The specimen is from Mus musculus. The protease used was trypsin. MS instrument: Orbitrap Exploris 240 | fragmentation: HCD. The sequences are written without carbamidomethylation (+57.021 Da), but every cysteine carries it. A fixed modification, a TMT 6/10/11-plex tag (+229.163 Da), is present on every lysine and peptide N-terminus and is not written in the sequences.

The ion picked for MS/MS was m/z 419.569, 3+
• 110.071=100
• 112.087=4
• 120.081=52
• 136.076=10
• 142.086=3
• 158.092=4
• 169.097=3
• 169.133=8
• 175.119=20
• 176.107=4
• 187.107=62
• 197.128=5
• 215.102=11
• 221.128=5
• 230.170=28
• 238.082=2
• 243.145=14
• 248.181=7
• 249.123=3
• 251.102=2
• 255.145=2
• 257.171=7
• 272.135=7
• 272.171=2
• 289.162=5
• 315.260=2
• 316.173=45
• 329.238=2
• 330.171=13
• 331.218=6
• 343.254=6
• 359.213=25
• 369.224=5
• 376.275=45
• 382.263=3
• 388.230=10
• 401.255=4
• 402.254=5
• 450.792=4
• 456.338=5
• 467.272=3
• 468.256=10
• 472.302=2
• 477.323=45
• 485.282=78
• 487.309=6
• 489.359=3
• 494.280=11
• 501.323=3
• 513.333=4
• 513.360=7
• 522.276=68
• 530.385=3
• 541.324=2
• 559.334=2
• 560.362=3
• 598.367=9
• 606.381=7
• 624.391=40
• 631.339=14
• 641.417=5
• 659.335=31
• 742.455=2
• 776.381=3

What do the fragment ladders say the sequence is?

With m/z 419.569 and charge 3+, the precursor has a neutral mass of 1255.685 Da.

y series (read from the C-terminus; start 19.018, water plus a proton):
y1 175.119: +156.101 = R
y2 289.162: +114.043 = N
y3 388.230: +99.068 = V
y4 485.282: +97.052 = P
y5 598.367: +113.085 = L/I
MH+ exceeds the last y ion by 658.33, corresponding to an unread stretch

b ladder as read from the N-terminus, with a proton (1.007) as the base:
b1 359.213: +358.206 = E with the terminal +229.16
b2 522.276: +163.063 = Y
b3 659.335: +137.059 = H

The match is EYHLPVNR (calculated mass 1255.688 Da). The masses do not tell L from I, so that choice is not read from the ladders.

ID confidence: 0.99
Assignments: 110.071 imm H; 112.087 imm R-NH3; 136.076 imm Y; 158.092 y1-NH3; 169.133 int. PV-CO; 175.119 y1; 197.128 int. PV; 230.170 tag ion; 243.145 y4++; 272.135 y2-NH3; 289.162 y2; 330.171 b3++; 331.218 a1; 359.213 b1; 388.230 y3; 467.272 y4-H2O; 468.256 y4-NH3; 485.282 y4; 494.280 a2; 522.276 b2; 598.367 y5; 631.339 a3; 659.335 b3